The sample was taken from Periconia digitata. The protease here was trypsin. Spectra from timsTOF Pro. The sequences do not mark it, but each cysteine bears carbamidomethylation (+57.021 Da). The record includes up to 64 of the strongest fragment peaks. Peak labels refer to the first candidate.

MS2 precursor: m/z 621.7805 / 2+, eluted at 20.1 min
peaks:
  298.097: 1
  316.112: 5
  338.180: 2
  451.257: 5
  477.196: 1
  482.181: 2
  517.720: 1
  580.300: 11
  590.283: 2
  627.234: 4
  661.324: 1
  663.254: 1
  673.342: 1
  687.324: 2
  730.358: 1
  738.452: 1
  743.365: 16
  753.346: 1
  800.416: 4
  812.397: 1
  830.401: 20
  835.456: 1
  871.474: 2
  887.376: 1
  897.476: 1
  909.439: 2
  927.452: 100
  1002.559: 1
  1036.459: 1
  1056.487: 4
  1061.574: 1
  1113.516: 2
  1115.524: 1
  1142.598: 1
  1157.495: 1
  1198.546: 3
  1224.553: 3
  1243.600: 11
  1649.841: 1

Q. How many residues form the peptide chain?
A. The peptide is 10 residues long.

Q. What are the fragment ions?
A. y7 927.452 | y6 830.401 | y5 743.365 | y4 580.300 | y3 451.257 | b3 316.112 | y8 1056.487 | y9 1113.516 | y2 338.180 | b5-H2O 482.181 | y7-H2O 909.439 | b6 663.254 | internal EPSY 477.196 | b3-H2O 298.097 | y6-H2O 812.397 | b8-H2O 887.376

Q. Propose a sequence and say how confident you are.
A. EGEPSYELYR, 0.99

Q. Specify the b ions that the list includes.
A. b3 and b6.

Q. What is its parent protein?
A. Glutamate pyruvate transaminase (PDIGIT_LOCUS4689, A0A9W4U9Q5), residues 361 to 370.

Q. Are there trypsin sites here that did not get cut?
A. No site was missed.